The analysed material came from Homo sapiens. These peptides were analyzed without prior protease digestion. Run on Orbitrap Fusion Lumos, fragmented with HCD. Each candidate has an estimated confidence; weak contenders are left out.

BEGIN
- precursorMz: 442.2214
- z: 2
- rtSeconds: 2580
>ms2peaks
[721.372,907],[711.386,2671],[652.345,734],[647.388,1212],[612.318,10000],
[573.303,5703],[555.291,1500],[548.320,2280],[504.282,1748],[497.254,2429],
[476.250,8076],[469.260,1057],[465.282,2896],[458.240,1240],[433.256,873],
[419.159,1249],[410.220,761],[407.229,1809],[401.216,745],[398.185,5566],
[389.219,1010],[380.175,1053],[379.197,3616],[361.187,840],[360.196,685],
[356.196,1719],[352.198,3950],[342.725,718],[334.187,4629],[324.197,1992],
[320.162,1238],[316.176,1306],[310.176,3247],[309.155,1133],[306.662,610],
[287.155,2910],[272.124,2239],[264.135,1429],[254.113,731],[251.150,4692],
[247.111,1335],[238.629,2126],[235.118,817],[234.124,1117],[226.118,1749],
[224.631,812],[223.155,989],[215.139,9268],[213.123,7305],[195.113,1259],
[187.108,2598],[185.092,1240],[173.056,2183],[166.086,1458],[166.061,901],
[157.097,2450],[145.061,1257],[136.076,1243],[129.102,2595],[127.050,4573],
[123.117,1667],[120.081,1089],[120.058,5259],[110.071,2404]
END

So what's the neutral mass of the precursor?
From (m/z − 1.00728) × 2 we get 882.428 Da.

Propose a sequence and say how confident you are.
#1 GDVM[+15.9949]IHPV [confident]

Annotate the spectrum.
110.071 is imm. H | 145.061 is a2 | 173.056 is b2 | 215.139 is y2 | 254.113 is b3-H2O | 272.124 is b3 | 306.662 is y5 2+ | 324.197 is y6-CH4SO 2+ | 334.187 is y3-H2O | 352.198 is y3 | 356.196 is y6 2+ | 360.196 is VM[+15.9949]I internal | 398.185 is M[+15.9949]IH internal | 410.220 is prec-CH4SO 2+ | 419.159 is b4 | 465.282 is y4 | 497.254 is VM[+15.9949]IH internal | 548.320 is y5-CH4SO | 612.318 is y5 | 647.388 is y6-CH4SO | 711.386 is y6

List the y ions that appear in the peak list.
y2, y3, y4, y5 and y6.

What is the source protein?
Ribosome biogenesis protein BOP1 (BOP1, Q14137), residues 229 to 236.

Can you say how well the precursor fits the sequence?
Theory gives m/z 442.2207; the error is then +1.5 ppm.